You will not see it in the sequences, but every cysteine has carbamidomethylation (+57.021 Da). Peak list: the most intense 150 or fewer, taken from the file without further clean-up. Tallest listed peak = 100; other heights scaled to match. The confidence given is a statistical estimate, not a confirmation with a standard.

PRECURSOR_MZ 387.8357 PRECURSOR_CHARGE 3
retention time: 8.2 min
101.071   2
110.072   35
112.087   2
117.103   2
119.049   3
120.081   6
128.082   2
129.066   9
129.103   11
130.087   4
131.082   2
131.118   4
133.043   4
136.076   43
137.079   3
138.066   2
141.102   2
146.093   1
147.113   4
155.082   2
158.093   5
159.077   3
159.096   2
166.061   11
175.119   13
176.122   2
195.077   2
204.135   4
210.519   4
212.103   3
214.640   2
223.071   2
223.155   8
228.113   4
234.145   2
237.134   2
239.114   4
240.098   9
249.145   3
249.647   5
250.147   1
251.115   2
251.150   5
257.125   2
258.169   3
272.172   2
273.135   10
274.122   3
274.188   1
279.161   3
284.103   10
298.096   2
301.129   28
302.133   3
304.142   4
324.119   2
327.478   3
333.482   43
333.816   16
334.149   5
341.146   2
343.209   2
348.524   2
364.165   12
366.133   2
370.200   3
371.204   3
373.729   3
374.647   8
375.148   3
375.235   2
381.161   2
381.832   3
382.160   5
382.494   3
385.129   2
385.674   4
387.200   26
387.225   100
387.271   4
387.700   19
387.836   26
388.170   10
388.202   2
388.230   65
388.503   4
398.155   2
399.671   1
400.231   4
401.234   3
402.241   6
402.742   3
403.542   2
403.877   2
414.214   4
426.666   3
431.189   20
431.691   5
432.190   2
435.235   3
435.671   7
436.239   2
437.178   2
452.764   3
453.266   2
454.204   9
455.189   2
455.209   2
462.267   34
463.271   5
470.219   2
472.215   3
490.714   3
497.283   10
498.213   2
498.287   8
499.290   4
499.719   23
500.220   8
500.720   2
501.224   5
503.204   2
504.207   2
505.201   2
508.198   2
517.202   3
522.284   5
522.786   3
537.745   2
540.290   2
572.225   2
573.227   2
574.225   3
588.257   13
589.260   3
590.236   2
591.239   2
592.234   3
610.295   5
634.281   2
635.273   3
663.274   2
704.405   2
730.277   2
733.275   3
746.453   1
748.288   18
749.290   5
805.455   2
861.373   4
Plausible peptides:
1) YHICSHCGK	0.99
Mods: only the fixed ones; Elemental formula: C48H72N16O14S2; Monoisotopic mass: 1160.4855 Da; Precursor mass error: -0.2 ppm; Neutral mass: 1160.485 Da; Order not fixed by the main ion series: none
Assigned peaks:
ion	m/z
y1	147.113
y2	204.135
y3	364.165
y4(2+)	251.115
y5	588.257
y6	748.288
y6(2+)	374.647
y7	861.373
y7(2+)	431.189
y8(2+)	499.719
y8(3+)	333.482
b2	301.129
b3	414.214
b6(2+)	399.671
b8(2+)	508.198
y1-18	129.103
y1-17	130.087
y6-18	730.277
y6-17(2+)	366.133
y8-18(2+)	490.714
a2	273.135
parent-18(3+)	381.832
parent-17(3+)	382.160
parent(3+)	387.836
int HI-28	223.155
int HI	251.150
int IC	274.122
int HC	298.096
int CSH	385.129
int HICS	498.213
immonium H	110.072
immonium C(cam)	133.043
immonium Y	136.076
immonium Y 13C	137.079
b2 13C	302.133
y8(3+) 13C	333.816
y8(3+) 13C2	334.149
y6(2+) 13C	375.148
parent-17(3+) 13C	382.494
parent(3+) 13C	388.170
parent(3+) 13C2	388.503
y7(2+) 13C	431.691
y7(2+) 13C2	432.190
y8(2+) 13C	500.220
y8(2+) 13C2	500.720
y5 13C	589.260
y6 13C	749.290

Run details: The sample material stems from Homo sapiens. Sample conditions: strain: U2OS; material: cells; method: Q Exactive HF; fraction: F2. For digestion, trypsin was used. Fragmentation used: HCD.